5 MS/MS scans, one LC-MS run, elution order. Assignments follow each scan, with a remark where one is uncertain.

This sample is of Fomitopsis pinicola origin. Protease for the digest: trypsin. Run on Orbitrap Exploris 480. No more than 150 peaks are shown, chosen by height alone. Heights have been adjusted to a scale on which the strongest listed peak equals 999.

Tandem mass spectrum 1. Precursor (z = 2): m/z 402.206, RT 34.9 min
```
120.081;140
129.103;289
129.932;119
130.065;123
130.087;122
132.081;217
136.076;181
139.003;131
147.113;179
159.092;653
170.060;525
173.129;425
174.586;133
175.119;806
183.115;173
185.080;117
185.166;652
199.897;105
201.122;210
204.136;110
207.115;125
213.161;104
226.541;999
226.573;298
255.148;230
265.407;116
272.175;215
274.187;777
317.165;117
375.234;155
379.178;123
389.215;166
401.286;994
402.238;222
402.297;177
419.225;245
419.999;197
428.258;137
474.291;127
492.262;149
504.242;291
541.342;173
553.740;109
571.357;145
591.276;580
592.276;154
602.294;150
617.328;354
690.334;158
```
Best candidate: unknown

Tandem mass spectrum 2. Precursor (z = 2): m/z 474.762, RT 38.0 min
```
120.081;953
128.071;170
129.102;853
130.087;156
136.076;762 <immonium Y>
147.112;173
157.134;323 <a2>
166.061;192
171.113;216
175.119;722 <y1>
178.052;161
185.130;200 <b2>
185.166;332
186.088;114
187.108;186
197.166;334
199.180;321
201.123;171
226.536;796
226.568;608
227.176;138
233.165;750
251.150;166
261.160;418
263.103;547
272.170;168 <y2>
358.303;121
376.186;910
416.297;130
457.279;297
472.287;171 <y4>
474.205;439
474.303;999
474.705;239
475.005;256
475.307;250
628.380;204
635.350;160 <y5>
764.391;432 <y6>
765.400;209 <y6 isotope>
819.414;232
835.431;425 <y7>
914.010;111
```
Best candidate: IAEYSLPR - 0.95
Calculated monoisotopic mass: 947.5076 Da
Intensity explained: 23%
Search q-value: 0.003
Order taken from the database: S5-L6

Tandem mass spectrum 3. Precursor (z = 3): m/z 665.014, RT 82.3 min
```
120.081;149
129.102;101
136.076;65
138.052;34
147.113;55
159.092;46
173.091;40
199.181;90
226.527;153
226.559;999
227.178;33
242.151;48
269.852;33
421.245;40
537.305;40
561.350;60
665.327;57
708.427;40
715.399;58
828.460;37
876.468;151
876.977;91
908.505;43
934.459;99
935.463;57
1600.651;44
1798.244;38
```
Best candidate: unidentified

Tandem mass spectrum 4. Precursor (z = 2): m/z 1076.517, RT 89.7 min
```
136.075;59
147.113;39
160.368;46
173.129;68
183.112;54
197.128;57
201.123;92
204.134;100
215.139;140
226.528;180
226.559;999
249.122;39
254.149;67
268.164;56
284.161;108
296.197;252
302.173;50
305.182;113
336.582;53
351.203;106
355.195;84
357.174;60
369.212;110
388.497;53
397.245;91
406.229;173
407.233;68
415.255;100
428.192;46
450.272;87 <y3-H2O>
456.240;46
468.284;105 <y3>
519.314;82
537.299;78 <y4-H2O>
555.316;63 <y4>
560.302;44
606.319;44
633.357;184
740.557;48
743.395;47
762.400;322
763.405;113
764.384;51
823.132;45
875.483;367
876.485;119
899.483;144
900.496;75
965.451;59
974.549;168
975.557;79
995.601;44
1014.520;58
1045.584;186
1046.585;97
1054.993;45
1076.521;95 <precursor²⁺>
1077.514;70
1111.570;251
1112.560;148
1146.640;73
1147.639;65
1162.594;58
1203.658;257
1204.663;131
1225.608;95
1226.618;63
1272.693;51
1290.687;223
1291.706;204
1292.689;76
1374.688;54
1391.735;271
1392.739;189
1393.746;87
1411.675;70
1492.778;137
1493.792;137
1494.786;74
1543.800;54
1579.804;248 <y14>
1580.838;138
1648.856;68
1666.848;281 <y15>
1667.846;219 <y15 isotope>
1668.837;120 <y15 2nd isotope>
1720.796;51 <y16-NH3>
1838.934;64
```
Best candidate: LADDASHSQSWSAVAASHRR - 0.60
Probably co-isolated: LTVTASSTTSGTAVIENLTTGK, charge 2, m/z 1076.57; its peaks: y1 147.113; y2 204.134; b2 215.139; y3 305.182; y4 406.229; b4 415.255; y5 519.314; y6 633.357; y7 762.400; y8 875.483; y9 974.549; y10 1045.584; y11 1146.640; y12 1203.658; y13 1290.687; y14 1391.735; y15 1492.778; y19 1838.934

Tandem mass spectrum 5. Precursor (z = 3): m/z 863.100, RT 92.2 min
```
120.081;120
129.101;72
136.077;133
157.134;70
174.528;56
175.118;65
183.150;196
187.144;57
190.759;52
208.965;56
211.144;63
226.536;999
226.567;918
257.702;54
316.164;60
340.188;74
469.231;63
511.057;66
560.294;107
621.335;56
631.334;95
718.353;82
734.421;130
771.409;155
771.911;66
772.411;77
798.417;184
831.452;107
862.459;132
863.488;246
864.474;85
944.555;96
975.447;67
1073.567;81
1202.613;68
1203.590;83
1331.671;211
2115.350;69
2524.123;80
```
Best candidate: unknown